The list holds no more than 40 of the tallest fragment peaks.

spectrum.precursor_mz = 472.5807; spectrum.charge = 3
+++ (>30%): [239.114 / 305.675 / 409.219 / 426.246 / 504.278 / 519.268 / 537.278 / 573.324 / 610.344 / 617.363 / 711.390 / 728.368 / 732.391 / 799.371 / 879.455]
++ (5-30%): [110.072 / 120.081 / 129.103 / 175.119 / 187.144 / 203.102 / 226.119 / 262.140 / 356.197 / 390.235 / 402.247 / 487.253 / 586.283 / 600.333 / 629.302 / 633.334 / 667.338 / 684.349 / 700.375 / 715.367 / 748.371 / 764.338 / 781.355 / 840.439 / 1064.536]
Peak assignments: immonium H at 110.072, immonium F at 120.081, y1-H2O at 129.103, b2 at 239.114, y2 at 262.140, y3 at 390.235, b4 at 409.219, y4-NH3 at 487.253, y4 at 504.278, b5-H2O at 519.268, b5 at 537.278, y5-NH3 at 600.333, y5 at 617.363, b6 at 684.349, y6-NH3 at 715.367, y6 at 732.391, b7 at 799.371, y7 at 879.455, y9 at 1064.536
Candidate peptides:
#1 HTLGQFDLNKDK (confident)
Mods: none; Molecular formula: C62H98N18O20; Mass error: -0.1 ppm; Intensity explained: 53%; Cleavages seen: 9 of 11; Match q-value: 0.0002; Source protein: Succinate dehydrogenase [ubiquinone] flavoprotein subunit, mitochondrial (PPAR00522_LOCUS1263, A0A7S0UQ10); Measured neutral mass: 1414.720 Da; Stretches of unproven order: H1-T2, D11-K12

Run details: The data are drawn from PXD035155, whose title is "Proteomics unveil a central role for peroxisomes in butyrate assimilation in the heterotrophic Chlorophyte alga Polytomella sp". organism=Polytomella sp. SAG 198.80. Sample details: strain: SAG 198.80; material: cells; medium: HAP medium with acetate (1 gC/L); time: exponential growth phase. Protease: trypsin. Measurements were performed with Q Exactive HF as the instrument.